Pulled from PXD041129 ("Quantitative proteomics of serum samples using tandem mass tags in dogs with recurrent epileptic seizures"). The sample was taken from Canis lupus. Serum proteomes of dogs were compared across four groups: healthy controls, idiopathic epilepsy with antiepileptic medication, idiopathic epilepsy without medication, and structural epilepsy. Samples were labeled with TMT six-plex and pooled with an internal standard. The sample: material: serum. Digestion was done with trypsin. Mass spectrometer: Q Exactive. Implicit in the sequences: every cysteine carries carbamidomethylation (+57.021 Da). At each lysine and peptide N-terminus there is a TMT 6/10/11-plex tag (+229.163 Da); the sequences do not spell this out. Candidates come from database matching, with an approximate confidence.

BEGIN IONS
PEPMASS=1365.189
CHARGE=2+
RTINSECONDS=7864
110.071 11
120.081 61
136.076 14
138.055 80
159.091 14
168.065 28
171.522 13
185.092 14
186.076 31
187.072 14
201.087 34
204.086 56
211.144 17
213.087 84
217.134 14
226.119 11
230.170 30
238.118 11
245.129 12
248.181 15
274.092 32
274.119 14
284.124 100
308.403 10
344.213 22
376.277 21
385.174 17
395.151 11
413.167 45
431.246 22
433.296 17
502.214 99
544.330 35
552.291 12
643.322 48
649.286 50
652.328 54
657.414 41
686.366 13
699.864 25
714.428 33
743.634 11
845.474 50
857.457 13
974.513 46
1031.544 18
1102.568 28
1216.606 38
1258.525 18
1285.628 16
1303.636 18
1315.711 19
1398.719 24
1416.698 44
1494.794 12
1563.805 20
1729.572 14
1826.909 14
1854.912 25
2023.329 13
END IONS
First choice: NSLLGMEGANSIFSGFLLFPDAEA
Confidence in the match: confident
Modified residues: only the fixed ones
Intensity explained: 58%
Backbone bonds with an ion: 15 of 23
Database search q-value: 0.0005
Measured neutral mass: 2728.363 Da
Order taken from the database: I12-F13, S14-F16, P20-A24
Identified fragments: 502.214 = y5; 649.286 = y6; 344.213 = b1; 431.246 = b2; 544.330 = b3; 657.414 = b4; 714.428 = b5; 845.474 = b6; 974.513 = b7; 1031.544 = b8; 1102.568 = b9; 1216.606 = b10; 1303.636 = b11; 1563.805 = b13; 1854.912 = b16; 201.087 = y2-H2O; 857.457 = y8-H2O; 1285.628 = b11-H2O; 1398.719 = b12-H2O; 185.092 = internal-PD-CO; 187.072 = internal-EG; 213.087 = internal-PD; 217.134 = internal-FP-CO; 245.129 = internal-FP; 284.124 = internal-PDA; 413.167 = internal-PDAE; 120.081 = immonium F; 230.170 = intact tag